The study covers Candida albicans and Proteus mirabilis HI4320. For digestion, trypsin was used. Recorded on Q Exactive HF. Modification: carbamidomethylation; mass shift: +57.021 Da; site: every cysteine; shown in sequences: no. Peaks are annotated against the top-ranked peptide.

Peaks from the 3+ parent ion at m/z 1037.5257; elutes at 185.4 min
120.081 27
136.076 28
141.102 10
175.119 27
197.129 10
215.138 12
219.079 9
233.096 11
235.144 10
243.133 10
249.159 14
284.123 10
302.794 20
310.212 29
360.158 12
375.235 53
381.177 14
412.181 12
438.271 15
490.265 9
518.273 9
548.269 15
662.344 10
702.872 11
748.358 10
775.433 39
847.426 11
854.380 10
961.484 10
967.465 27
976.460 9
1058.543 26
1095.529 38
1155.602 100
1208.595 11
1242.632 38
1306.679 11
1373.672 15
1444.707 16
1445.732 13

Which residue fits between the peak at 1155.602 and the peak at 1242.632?
The separation is 87.030, consistent with serine (S) at residue mass 87.032.

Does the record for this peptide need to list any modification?
Yes. The peptide carries the following: oxidation on M2.

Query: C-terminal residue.
Arginine [R].

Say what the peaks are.
y1 +R at 175.12, y3 +SI at 375.24, y4 +D at 490.27, y6 +TA at 662.34, y7 +L at 775.43, y9 +AD at 961.48, y10 +P at 1058.54, y11 +P at 1155.60, y12 +S at 1242.63, y13 +M at 1373.67, y14 +A at 1444.71, b7 at 854.38, b8 +L at 967.47, b9 +Q at 1095.53, b9++ at 548.27, b10 +I at 1208.60, b12-H2O++ at 702.87, internal LT-H2O at 197.13, internal LT at 215.14, internal MS at 219.08, internal TM at 233.10, internal PAD at 284.12, internal PPAD at 381.18

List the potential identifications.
{"DM(ox)VQNHLLQILTMIAMSPPADLTADSIR": "confident, 99%"}

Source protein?
Glucose-6-phosphate 1-dehydrogenase (zwf, B4EVU4, Proteus mirabilis), residues 234 to 261.

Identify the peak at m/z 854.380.
The ion b7 accounts for m/z 854.380: the first 7 residues (DMVQNHL), charge 1+.

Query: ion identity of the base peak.
For m/z 1155.602, the assignment is y11: the last 11 residues (PPADLTADSIR), charge 1+.

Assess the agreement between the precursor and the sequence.
With a calculated m/z of 1037.5276, the error comes to -1.8 ppm.